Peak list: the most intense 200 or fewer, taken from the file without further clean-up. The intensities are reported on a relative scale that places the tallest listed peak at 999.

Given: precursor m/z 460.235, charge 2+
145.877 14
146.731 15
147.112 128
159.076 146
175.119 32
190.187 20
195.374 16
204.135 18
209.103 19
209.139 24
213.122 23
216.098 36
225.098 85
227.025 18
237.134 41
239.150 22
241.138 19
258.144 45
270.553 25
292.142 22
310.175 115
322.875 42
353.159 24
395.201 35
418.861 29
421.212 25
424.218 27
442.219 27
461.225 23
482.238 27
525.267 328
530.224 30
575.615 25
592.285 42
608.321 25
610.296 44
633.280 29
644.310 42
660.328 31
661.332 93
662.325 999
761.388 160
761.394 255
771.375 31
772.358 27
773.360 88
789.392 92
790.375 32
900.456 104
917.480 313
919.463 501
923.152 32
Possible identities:
#1 SAVHSQYK (99%)
PTMs: none
Molecular formula: C40H62N12O13
Monoisotopic mass: 918.4559 Da
Matched intensity: 68%
Cleavages seen: 6 of 7
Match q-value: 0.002
Protein's organism: Homo sapiens
Measured neutral mass: 918.455 Da
Termini: one end was not made by the enzyme
Marked peaks: 147.11 = y1, 159.08 = b2, 209.14 = internal-VH-CO, 216.10 = internal-SQ, 225.10 = internal-HS, 237.13 = internal-VH, 258.14 = b3, 310.18 = y2, 353.16 = internal-HSQ, 395.20 = b4, 421.21 = y3-NH3, 482.24 = b5, 525.27 = y4, 592.29 = b6-H2O, 610.30 = b6, 644.31 = y5-H2O, 662.33 = y5, 761.39 = y6, 773.36 = b7, 919.46 = p

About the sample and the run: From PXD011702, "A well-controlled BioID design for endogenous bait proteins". Taxon: Homo sapiens. Sample details: strain: HCT116; material: cells; treatment: doxorubicin and biotin; dose: doxorubicin 1 µM; biotin 50 µM; time: 24 h; medium: McCoy's 5A with dialyzed FBS; extract: streptavidin enrichment of biotinylated proteins. Proteolytic enzyme: trypsin. The mass spectrometer used for acquisition was Q Exactive. Fragment peaks have been charge-reduced to 1+ wherever their charge could be determined.